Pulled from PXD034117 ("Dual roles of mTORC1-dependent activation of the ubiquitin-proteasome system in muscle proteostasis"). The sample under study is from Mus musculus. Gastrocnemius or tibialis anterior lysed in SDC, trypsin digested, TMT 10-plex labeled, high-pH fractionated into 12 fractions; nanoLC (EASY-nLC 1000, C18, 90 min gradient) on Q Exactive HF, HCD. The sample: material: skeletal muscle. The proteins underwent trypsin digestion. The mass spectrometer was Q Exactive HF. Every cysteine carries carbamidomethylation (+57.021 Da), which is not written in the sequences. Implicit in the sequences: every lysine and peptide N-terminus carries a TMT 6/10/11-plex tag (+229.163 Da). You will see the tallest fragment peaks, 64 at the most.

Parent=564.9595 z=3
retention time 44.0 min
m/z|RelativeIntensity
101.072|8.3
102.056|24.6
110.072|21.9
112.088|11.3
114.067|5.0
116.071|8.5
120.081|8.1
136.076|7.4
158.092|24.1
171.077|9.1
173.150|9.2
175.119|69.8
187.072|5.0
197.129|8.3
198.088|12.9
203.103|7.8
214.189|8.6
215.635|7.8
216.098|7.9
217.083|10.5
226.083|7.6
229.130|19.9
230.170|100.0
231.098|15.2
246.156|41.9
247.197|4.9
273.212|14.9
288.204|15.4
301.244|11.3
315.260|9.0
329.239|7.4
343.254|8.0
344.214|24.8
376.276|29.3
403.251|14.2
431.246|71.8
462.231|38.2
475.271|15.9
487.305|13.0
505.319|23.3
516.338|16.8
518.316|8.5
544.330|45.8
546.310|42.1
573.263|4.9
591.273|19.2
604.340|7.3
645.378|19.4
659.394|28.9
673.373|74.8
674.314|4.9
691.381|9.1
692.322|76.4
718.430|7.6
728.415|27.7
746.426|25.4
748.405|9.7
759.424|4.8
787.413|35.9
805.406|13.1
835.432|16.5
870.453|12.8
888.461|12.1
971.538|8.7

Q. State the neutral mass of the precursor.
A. Using (m/z − 1.00728) × 3, the mass is 1691.857 Da.

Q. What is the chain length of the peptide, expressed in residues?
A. Its length is 13 residues.

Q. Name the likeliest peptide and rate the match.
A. NSLENTLTESEAR
Match confidence: very high, 99%

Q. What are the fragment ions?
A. 102.056 = immonium E, 112.088 = immonium R-NH3, 158.092 = y1-NH3, 175.119 = y1, 198.088 = internal NT-H2O, 203.103 = internal TE-CO, 216.098 = internal NT, 217.083 = internal ES, 229.130 = y2-NH3, 230.170 = cleaved tag, 231.098 = internal TE, 246.156 = y2, 344.214 = b1, 403.251 = a2, 431.246 = b2, 462.231 = y4, 516.338 = a3, 544.330 = b3, 573.263 = y5-H2O, 591.273 = y5, 645.378 = a4, 673.373 = b4, 674.314 = y6-H2O, 692.322 = y6, 759.424 = a5, 787.413 = b5, 805.406 = y7, 870.453 = b6-H2O, 888.461 = b6
Likely interfering peptide: SASALSISGGEEK/3 at m/z 565.32, with 376.276 = y1, 475.271 = b3, 505.319 = y2, 546.310 = b4, 659.394 = b5, 691.381 = y4, 746.426 = b6, 748.405 = y5, 835.432 = y6